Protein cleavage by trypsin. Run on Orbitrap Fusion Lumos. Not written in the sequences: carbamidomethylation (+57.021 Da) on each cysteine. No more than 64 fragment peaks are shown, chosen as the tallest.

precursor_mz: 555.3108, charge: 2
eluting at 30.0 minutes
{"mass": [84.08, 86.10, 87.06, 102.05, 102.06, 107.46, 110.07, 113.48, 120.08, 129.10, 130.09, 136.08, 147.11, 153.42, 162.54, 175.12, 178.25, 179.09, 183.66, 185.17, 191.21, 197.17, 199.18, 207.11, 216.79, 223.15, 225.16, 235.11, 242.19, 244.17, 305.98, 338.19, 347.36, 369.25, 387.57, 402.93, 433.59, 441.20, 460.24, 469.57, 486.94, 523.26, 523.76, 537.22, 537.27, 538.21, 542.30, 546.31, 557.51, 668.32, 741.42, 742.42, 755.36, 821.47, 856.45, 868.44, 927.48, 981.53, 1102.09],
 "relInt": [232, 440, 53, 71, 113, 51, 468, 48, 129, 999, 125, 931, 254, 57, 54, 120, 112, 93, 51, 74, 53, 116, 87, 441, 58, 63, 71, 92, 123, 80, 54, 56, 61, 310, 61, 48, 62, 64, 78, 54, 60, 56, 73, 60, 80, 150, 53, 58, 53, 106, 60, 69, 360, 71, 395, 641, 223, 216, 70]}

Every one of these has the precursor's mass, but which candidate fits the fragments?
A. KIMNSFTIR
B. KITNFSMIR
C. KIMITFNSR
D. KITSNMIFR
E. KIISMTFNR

Answer: E
Matched b and y ion counts: 4 for A, 4 for B, 5 for C, 4 for D and 8 for E.

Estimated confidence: very high
Fragment ions:
immonium K-17: 84.08
immonium L/I: 86.10
immonium N: 87.06
immonium F: 120.08
y1: 175.12
b2-17: 225.16
b2: 242.19
y4: 537.27
parent-18^2+: 546.31
y5: 668.32
y6: 755.36
b7: 821.47
y7: 868.44
y8: 981.53